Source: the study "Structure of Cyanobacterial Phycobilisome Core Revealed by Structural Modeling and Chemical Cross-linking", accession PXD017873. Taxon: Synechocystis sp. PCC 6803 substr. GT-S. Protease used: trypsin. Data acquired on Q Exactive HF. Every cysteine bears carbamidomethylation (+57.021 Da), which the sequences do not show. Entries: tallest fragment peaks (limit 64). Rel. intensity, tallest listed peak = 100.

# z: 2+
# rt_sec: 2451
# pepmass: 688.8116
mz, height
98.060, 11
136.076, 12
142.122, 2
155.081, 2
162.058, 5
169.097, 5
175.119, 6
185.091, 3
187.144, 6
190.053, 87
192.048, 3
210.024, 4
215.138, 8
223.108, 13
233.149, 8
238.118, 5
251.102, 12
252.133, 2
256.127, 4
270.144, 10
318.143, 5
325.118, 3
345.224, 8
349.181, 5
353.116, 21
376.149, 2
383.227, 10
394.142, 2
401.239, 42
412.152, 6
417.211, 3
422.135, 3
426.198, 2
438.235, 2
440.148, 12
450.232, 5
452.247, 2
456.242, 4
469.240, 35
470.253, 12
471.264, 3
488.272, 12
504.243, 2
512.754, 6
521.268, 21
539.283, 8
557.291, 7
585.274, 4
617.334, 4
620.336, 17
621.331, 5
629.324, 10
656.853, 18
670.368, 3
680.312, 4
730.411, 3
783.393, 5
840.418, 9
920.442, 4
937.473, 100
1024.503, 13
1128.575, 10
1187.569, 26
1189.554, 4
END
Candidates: {"[Acetyl]-M[Oxidation]YSPGYVATSSR": 0.99}
Molecular formula: C59H89N15O21S | Calculated monoisotopic mass: 1375.6078 Da | Cleavages seen: 10 of 11 | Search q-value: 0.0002 | Protein: Ferredoxin--NADP reductase (petH, Q55318) | Location: 1-12 | Observed mass: 1375.609 Da | Residues the ladder does not order: none
Peaks accounted for: 937.473 y9, 190.053 b1, 469.240 y9 2+, 1187.569 y11, 521.268 y5, 353.116 b2, 620.336 y6, 223.108 internal YS-CO, 1024.503 y10, 251.102 internal YS, 136.076 immonium Y, 440.148 b3, 840.418 y8, 512.754 y10 2+, 412.152 a3, 175.119 y1, 450.232 y4, 162.058 a1, 318.143 internal PGY, 783.393 y7, 349.181 y3, 920.442 y9-NH3, 325.118 a2, 185.091 internal SP, 422.135 b3-H2O, 417.211 internal PGYV, 376.149 b3-CH4SO, 155.081 internal PG, 504.243 y5-NH3